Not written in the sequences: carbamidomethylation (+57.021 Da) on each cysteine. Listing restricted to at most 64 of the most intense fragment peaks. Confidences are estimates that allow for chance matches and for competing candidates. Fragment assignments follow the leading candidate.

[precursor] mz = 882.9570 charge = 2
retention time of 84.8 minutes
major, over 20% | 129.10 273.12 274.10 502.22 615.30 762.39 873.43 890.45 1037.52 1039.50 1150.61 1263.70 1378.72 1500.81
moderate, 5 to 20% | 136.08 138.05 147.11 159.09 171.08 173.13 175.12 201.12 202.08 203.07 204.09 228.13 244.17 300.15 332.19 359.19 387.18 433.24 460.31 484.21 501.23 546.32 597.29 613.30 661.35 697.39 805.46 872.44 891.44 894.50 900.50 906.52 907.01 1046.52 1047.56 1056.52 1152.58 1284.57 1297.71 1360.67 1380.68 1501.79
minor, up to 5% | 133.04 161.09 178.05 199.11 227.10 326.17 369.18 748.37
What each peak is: y9 (1037.52) | y10 (1150.61) | b5 (502.22) | b3 (274.10) | b6 (615.30) | y12 (1378.72) | y8 (890.45) | y1-H2O (129.10) | y7 (762.39) | y11 (1263.70) | y8-NH3 (873.43) | b2 (203.07) | b6-H2O (597.29) | b5-H2O (484.21) | internal N[Deamidated]AL (300.15) | y1 (147.11) | y3 (332.19) | y6 (661.35) | y4 (433.24) | a4 (359.19) | y5 (546.32) | y8-H2O (872.44) | b4 (387.18) | b4-H2O (369.18)
Suggested sequence: SN[Deamidated]ALDIIFQTDLTGQK
Certainty: 95%
Modified residues: deamidation on N2; Molecular formula: C77H125N19O28; Calculated monoisotopic mass: 1763.8941 Da; Mass error: +3.0 ppm; Cleavages seen: 13 of 15; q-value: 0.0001; Protein match: Complement C1s subcomponent (C1S, P09871); Organism: Homo sapiens; Residues whose order the peaks leave open: S1-N2, G14-Q15

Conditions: The sample material stems from Homo sapiens. Sample conditions: material: depleted plasma; time: baseline; treatment: none (pre-treatment); clinical group: axial spondyloarthritis, responder. Proteins were cut into peptides with trypsin. Acquired on Q Exactive HF.